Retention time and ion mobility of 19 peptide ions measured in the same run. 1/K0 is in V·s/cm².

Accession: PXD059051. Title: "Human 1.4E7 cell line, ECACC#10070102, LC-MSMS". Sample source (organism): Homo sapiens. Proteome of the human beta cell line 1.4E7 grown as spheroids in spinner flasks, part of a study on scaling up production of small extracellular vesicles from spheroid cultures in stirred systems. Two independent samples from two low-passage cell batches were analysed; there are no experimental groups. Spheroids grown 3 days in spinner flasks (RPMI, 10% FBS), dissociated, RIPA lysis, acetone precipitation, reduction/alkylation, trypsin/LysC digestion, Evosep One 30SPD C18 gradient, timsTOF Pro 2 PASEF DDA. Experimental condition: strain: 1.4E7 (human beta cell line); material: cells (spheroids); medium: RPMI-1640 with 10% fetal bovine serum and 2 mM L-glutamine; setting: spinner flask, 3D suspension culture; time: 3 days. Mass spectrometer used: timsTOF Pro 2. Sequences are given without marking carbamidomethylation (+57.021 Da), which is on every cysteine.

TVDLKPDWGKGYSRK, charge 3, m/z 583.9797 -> 1/K0 0.859, RT 16.3 min
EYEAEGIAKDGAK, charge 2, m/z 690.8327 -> 1/K0 0.968, RT 10.2 min
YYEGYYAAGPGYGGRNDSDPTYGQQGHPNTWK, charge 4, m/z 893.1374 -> 1/K0 1.079, RT 21.8 min
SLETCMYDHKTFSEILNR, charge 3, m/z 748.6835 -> 1/K0 0.961, RT 30.5 min
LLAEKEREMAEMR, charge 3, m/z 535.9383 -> 1/K0 0.802, RT 15.3 min
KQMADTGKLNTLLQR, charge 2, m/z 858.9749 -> 1/K0 1.090, RT 20.6 min
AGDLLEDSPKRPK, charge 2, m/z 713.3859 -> 1/K0 0.968, RT 11.2 min
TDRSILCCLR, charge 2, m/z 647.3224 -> 1/K0 0.927, RT 22.3 min
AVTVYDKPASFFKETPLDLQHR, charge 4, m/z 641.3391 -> 1/K0 0.886, RT 31.6 min
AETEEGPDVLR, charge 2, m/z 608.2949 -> 1/K0 0.873, RT 15.5 min
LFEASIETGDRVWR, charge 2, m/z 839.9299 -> 1/K0 1.103, RT 29.4 min
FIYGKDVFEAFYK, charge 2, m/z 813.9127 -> 1/K0 1.083, RT 36.5 min
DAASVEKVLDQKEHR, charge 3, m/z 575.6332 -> 1/K0 0.836, RT 17.0 min
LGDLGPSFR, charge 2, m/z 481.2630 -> 1/K0 0.798, RT 23.0 min
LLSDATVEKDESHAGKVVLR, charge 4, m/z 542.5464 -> 1/K0 0.841, RT 17.9 min
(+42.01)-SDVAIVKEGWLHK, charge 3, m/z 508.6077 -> 1/K0 0.772, RT 30.9 min
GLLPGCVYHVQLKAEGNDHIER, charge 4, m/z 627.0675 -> 1/K0 0.892, RT 26.3 min
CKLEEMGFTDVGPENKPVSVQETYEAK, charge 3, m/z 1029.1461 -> 1/K0 1.066, RT 27.3 min
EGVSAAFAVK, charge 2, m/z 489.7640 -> 1/K0 0.797, RT 20.6 min